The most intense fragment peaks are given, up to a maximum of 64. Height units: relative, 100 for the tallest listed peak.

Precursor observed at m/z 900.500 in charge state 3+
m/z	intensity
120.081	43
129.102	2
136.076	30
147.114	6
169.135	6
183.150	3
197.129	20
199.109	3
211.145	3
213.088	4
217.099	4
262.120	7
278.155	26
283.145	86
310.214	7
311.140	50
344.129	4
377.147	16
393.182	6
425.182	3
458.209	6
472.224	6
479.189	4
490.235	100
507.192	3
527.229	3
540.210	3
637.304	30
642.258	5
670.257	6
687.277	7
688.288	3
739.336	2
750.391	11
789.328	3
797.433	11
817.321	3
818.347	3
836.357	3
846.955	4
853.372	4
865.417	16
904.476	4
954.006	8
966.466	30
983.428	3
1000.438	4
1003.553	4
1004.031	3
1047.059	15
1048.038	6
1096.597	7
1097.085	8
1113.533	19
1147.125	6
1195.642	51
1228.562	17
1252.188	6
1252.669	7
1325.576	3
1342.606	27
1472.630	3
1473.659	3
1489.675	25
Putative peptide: VPIPTVSVVDFTAILERDATTEGLR
Confidence in the match: fairly high, 90%
Chemical formula: C120H199N31O39; Calculated monoisotopic mass: 2698.4541 Da; Bonds covered: 8 of 24; Protein match: Glyceraldehyde-3-phosphate dehydrogenase (gap-1, Q72EL3); Residues: 237-261; Precursor neutral mass: 2698.478 Da
Ions assigned: imm. F = 120.081, a2 = 169.135, b2 = 197.129, b3 = 310.214, y22+++ = 797.433, y15++ = 846.955, y16++ = 904.476, y17++ = 954.006, b19-H2O++ = 1003.553, b19-NH3++ = 1004.031, y19++ = 1047.059, y20++ = 1096.597, y21++ = 1147.125, y22++ = 1195.642, y23++ = 1252.188
Likely interfering peptide: FYFNDFTDLFPDMK/2 at m/z 900.41, with y1 = 147.114, y2 = 278.155, b2 = 311.140, y3 = 393.182, b3 = 458.209, y4 = 490.235, y5 = 637.304, y6 = 750.391, y7 = 865.417, y8 = 966.466, y9 = 1113.533, y10 = 1228.562, y11 = 1342.606, y12 = 1489.675

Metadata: Organisms in this study: Nitratidesulfovibrio vulgaris str. Hildenborough and Methanococcus maripaludis S2. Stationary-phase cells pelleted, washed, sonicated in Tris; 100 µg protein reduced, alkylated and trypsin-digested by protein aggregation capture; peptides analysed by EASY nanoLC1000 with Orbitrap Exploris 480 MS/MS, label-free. Conditions of this sample: material: whole cells; medium: CCMA medium, anaerobic, 37 °C; time: stationary phase. The protease used was trypsin. Acquisition: HCD on Orbitrap Exploris 480.